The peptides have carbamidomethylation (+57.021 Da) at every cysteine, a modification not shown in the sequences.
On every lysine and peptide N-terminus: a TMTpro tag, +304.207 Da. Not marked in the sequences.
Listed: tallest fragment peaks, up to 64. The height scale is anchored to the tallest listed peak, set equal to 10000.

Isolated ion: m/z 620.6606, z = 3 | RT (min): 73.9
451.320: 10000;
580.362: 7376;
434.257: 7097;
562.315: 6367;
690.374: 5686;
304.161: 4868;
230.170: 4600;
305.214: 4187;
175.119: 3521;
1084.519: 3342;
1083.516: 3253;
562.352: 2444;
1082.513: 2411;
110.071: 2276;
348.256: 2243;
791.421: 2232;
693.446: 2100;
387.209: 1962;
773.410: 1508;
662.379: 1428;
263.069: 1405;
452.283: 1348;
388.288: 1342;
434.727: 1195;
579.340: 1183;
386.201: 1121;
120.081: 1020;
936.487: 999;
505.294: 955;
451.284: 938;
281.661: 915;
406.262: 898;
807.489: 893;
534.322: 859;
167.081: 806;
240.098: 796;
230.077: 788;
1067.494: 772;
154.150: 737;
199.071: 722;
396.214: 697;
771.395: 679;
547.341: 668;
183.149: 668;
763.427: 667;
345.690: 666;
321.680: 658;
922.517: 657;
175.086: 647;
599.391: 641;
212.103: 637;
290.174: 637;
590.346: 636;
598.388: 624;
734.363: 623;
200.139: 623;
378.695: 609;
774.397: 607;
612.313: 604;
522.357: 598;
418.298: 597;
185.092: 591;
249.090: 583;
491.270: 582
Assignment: EQQTM[+15.9949]DNLEK
Assignment confidence: 0.99
Mods: oxidation on M5
Molecular formula: C65[13C]14H132N16[15N]4O28S
Precursor error: +0.4 ppm
Intensity explained: 51%
Bonds covered: 9 of 9
Protein match: Tripartite motif-containing protein 55 (TRIM55, Q9BYV6)
Organism: Homo sapiens
Measured neutral mass: 1858.960 Da
Fragment annotation:
- 451.320: y1
- 580.362: y2
- 693.446: y3
- 807.489: y4
- 922.517: y5
- 434.257: b1
- 562.315: b2
- 690.374: b3
- 791.421: b4
- 562.352: y2-H2O
- 773.410: b4-H2O
- 774.397: b4-NH3
- 406.262: a1
- 534.322: a2
- 662.379: a3
- 763.427: a4
- 230.077: DN internal
- 249.090: TM[+15.9949] internal
- 263.069: M[+15.9949]D internal
- 305.214: whole tag

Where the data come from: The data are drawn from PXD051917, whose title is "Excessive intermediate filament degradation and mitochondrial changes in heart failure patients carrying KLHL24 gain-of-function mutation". Sample organism: Homo sapiens. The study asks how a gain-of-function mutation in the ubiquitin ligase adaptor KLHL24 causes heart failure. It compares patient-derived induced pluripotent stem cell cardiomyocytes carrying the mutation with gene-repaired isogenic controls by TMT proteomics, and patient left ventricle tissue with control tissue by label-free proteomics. Proteolysis: trypsin. The spectra come from Orbitrap Exploris 480, and fragmentation was by HCD.